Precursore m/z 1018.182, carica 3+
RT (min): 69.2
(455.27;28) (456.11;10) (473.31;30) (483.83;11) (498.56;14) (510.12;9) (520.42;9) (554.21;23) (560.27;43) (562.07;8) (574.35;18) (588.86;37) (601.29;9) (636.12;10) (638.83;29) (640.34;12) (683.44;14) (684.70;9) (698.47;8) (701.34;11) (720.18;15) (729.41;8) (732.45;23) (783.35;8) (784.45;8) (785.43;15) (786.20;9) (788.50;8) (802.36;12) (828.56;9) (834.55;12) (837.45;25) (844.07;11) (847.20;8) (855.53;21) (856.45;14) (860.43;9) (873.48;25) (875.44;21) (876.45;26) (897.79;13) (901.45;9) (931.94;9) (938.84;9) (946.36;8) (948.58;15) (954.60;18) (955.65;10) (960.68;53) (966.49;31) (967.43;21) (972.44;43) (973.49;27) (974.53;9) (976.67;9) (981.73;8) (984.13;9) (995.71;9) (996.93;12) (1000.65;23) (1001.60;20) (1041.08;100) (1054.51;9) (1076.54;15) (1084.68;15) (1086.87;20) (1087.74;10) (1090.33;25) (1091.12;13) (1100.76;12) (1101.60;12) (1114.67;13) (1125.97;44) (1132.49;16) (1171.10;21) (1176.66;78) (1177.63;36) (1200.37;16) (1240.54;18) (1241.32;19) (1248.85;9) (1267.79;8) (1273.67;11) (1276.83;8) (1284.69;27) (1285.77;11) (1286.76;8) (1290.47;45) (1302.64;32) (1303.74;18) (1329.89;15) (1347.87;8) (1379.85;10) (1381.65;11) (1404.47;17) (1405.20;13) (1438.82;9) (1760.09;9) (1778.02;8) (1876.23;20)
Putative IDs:
#1 SGAGTVVETAVC(cam)GLPTIYVPLPHGN(deam)GEQAR selected as M+1: 90%
Molecular formula: C132H211N37O44S | Backbone bonds with an ion: 14 of 29
Peak annotations:
y11 1176.66
y18^2 960.68
y24^2 1290.47
y21^2 1125.97
y5 560.27
b11 972.44
y11^2 588.86
y11 M+1 1177.63
b14 1302.64
y9 966.49
b6 473.31
b6-H2O 455.27
b14-H2O 1284.69
b11 M+1 973.49
y20^2 1090.33
b10 873.48
y7 732.45
y9 M+1 967.43
y16^2 875.44
b14 M+1 1303.74
b12 1132.49
b9 802.36
y9^2 483.83
b8 701.34
b14-H2O M+1 1285.77
b6-H2O M+1 456.11
b19^2 938.84
y13 1438.82
y17^2 931.94
y27^3 946.36

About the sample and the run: Sample from Cutibacterium granulosum DSM 20700. Proteins were subjected to digestion with trypsin. Note that the data were acquired on Orbitrap Fusion Lumos with CID fragmentation. Low-resolution MS/MS; allow 0.5 m/z on fragment masses.